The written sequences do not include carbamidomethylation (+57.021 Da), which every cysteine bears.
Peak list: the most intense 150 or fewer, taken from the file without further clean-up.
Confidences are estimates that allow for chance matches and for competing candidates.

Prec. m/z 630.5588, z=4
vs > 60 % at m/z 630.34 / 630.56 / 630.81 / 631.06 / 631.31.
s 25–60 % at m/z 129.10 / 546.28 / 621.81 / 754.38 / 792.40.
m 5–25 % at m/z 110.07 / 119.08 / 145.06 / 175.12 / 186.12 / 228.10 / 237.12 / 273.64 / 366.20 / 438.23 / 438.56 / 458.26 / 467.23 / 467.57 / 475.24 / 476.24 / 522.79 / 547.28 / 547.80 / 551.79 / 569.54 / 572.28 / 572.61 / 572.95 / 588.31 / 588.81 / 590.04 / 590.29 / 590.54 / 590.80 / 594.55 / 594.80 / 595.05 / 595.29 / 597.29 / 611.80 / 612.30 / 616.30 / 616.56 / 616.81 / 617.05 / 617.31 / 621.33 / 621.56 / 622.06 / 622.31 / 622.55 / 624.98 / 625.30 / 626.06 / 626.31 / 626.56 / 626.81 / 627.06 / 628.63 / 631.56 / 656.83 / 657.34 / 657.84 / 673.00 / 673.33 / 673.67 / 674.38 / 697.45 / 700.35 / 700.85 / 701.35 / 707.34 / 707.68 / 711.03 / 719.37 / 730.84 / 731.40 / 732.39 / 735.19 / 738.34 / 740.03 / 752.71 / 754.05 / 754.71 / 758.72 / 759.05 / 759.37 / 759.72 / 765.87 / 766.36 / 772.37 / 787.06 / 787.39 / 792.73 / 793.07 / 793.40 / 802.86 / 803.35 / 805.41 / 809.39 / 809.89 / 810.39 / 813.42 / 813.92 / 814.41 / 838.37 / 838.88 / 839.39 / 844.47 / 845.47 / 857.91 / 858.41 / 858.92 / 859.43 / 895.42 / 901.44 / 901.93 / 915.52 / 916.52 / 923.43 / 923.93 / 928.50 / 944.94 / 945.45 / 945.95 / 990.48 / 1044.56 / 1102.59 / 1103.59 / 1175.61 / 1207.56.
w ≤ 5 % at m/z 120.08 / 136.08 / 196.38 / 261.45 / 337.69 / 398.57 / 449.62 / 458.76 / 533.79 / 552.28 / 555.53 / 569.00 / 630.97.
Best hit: GSTGSLKSSPSMSHMEALGKAWNR
Assignment confidence: 99%
Other contenders: none
Formula: C105H171N33O35S2 | Calculated monoisotopic mass: 2518.2057 Da | Intensity explained: 62% | Bond coverage: 20 of 23 | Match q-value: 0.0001 | Species: Homo sapiens | Order taken from the database: G4-L6, W22-N23
Ion assignments: 631.06 is prec^4 13C2, 630.81 is prec^4 13C, 630.56 is prec^4, 631.31 is prec^4 13C3, 546.28 is y4, 792.40 is y22^3, 700.35 is y12^2, 759.05 is y21^3 13C, 793.07 is y22^3 13C2, 731.40 is y6, 594.80 is y22^4 13C, 626.31 is prec-NH3^4, 572.28 is y15^3, 857.91 is y15^2, 792.73 is y22^3 13C, 656.83 is y11^2, 758.72 is y21^3, 945.45 is y17^2 13C, 475.24 is y3, 809.39 is y14^2, 626.56 is prec-NH3^4 13C, 595.05 is y22^4 13C2, 805.41 is b9, 700.85 is y12^2 13C, 572.61 is y15^3 13C, 809.89 is y14^2 13C, 945.95 is y17^2 13C2, 626.06 is prec-H2O^4, 588.31 is y10^2, 594.55 is y22^4, 765.87 is y13^2, 673.33 is y18^3 13C, 186.12 is int GK, 944.94 is y17^2, 858.41 is y15^2 13C, 228.10 is b3-H2O, 657.34 is y11^2 13C, 595.29 is b13-H2O^2, 145.06 is b2, 366.20 is y6^2, 915.52 is y8, 838.37 is b17^2, 110.07 is Imm-H, 627.06 is prec-NH3^4 13C3, 588.81 is y10^2 13C, 438.23 is y11^3, 467.23 is y12^3, 844.47 is y7, 626.81 is prec-NH3^4 13C2, 1044.56 is y9, 476.24 is y3 13C, 522.79 is y9^2, 901.44 is y16^2, 673.67 is y18^3 13C2, 793.40 is y22^3 13C3, 923.93 is b19^2 13C, 572.95 is y15^3 13C2, 803.35 is b16^2 13C, 458.26 is y8^2, 858.92 is y15^2 13C2, 438.56 is y11^3 13C, 845.47 is y7 13C, 916.52 is y8 13C, 1207.56 is b13, 674.38 is y5, 657.84 is y11^2 13C2, 175.12 is y1, 802.86 is b16^2, 738.34 is b15^2, 923.43 is b19^2, 1175.61 is y10, 673.00 is y18^3, 273.64 is y4^2, 701.35 is y12^2 13C2, 616.30 is y23^4, 337.69 is y5^2, 458.76 is y8^2 13C

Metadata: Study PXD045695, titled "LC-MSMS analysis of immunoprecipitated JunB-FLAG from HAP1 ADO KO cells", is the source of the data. Organism of origin: Homo sapiens. Sample details: strain: HAP1; material: cells; genotype: ADO knockout, transfected with JUNB-FLAG plasmid; health: chronic myelogenous leukemia derived cell line; treatment: non-targeting control siRNA; dose: 25 nM siRNA; medium: IMDM; extract: JUNB-FLAG immunoprecipitation (Flag-Trap), Arg-C digest. These are HCD spectra acquired on Orbitrap Eclipse.